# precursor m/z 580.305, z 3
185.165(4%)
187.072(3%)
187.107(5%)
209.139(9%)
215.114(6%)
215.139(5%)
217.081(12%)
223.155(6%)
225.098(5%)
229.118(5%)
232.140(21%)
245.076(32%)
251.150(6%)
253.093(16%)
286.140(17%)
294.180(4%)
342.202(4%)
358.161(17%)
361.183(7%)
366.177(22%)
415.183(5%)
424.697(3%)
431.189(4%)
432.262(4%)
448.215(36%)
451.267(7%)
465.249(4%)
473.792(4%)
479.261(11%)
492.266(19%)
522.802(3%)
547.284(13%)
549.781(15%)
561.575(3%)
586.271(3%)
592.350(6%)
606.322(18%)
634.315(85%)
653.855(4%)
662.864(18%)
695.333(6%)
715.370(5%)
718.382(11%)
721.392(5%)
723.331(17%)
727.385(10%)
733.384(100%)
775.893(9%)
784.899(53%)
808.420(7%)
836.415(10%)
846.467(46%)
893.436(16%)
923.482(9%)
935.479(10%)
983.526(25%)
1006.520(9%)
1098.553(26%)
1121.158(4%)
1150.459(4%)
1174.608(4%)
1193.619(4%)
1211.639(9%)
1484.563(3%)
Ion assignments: y2 232.14; y3 361.18; y4 448.22; y5 547.28; y6 634.32; y7 733.38; y8 846.47; y9 983.53; y9²⁺ 492.27; y10 1098.55; y10²⁺ 549.78; y11 1211.64; y11²⁺ 606.32; y12²⁺ 662.86; y13²⁺ 727.39; y14²⁺ 784.90; b3 286.14; b4 415.18; b8 893.44; b9 1006.52; y2-NH3 215.11; y4-NH3 431.19; y7-H2O 715.37; y11-H2O 1193.62; y12-H2O²⁺ 653.86; y13-H2O²⁺ 718.38; y14-H2O²⁺ 775.89; b11-H2O 1174.61; internal-EG 187.07; internal-VS 187.11; internal-SE 217.08; internal-HI-CO 223.16; internal-DH-CO 225.10; internal-LD 229.12; internal-DE 245.08; internal-HI 251.15; internal-DH 253.09; internal-LLD 342.20; internal-LDE 358.16; internal-LDH 366.18; internal-LLDH 479.26
Peptide: GLDELLDHIVSVSEGR
P(correct): 99%
Also possible: none
Chemical formula: C74H123N21O27
Theoretical neutral mass: 1737.8897 Da
Matched intensity: 84%
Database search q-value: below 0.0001
Protein's organism: Chlorobaculum tepidum

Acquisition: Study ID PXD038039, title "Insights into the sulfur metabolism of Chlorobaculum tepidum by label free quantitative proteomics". In terms of species, the sample is from Chlorobaculum tepidum TLS. Sample conditions: material: whole cell lysate; time: 40 hours post incubation. Proteolysis: trypsin. Fragmentation method: HCD.